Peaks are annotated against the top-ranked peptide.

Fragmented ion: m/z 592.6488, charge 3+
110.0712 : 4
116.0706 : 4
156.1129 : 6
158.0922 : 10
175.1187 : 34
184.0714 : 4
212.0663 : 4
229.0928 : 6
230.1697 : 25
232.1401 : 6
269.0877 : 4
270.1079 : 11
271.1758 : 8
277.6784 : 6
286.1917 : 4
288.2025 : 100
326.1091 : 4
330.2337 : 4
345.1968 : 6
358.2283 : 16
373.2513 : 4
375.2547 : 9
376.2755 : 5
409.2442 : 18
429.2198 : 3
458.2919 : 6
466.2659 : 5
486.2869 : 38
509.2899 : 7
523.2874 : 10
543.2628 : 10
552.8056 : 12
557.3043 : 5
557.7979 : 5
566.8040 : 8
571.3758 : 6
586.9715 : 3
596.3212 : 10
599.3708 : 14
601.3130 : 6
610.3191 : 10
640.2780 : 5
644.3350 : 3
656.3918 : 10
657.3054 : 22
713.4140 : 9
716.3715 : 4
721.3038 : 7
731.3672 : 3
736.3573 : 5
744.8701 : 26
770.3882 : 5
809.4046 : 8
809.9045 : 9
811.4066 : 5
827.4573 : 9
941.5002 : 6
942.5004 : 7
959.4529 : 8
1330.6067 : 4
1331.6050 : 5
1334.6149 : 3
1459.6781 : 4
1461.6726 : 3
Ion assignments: {"y1": 175.1187, "y2": 288.2025, "y5": 557.3043, "y6": 644.3350, "y7": 731.3672, "y9": 959.4529, "y11++": 716.3715, "b1": 345.1968, "b3++": 409.2442, "b4++": 466.2659, "b5++": 523.2874, "b6++": 566.8040, "b7++": 610.3191, "b10++": 744.8701, "y1-NH3": 158.0922, "y2-NH3": 271.1758, "b6-H2O++": 557.7979, "b7-H2O++": 601.3130, "b10-NH3++": 736.3573, "precursor-NH3+++": 586.9715, "internal NN": 229.0928, "internal PGD": 270.1079, "cleaved tag": 230.1697}
Suggested sequence: [+229.1629]-DK[+229.1629]DNNSSPGDLR (very strong)
Formula: C67[13C]8H124N20[15N]2O27
Precursor mass error: +1.7 ppm
Matched intensity: 51%
Cleavages seen: 8 of 11
Protein's organism: Drosophila melanogaster
Precursor neutral mass: 1774.925 Da

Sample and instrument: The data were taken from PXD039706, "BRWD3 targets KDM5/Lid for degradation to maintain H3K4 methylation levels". Derived from Drosophila melanogaster. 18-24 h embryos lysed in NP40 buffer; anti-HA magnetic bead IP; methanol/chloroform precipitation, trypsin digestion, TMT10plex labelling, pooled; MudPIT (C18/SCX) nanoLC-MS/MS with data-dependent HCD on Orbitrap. Conditions of this sample: material: embryos; time: 18-24 h after egg laying; extract: anti-HA immunoprecipitation; mixed conditions: BRWD3-HA IP and Oregon-R control IP, 3 replicates each. The protein sample was treated with trypsin for digestion. Instrument: Orbitrap Fusion; fragmentation: HCD.